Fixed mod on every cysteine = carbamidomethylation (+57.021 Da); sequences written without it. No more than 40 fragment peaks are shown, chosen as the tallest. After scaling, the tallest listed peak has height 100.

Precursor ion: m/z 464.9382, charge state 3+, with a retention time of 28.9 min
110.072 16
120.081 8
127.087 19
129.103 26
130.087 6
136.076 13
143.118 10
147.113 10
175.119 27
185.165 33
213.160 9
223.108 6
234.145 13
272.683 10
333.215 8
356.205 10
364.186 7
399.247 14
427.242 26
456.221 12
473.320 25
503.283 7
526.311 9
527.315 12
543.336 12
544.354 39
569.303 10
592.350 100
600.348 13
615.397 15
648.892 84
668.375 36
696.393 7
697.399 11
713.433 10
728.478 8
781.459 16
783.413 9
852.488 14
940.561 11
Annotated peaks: b4 = 427.242; y1-H2O = 129.103; a4 = 399.247; y2 = 234.145; imm(Y) = 136.076; y1 = 147.113; b3 = 356.205; b5 = 526.311; y3 = 333.215; y6 = 696.393; y1-NH3 = 130.087
Possible peptides:
1. RAQAVK[Carbamyl]SYLVSK (90%)
Mods: carbamylation on K6
Calculated mass: 1391.7885 Da
Precursor mass error: +3.1 ppm
Matched intensity: 19%
Backbone bonds with an ion: 7 of 11
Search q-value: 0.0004

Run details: The sample comes from Burkholderia sp. H5.7(2011). Sample details: strain: SRS-46; genome: SAMN08567954; material: cells; treatment: untreated (no uranium); dose: 0 µM uranium; time: 1 day; medium: 4 M medium with 0.04% yeast extract. Cleavage enzyme: trypsin. The spectra were recorded on Q Exactive.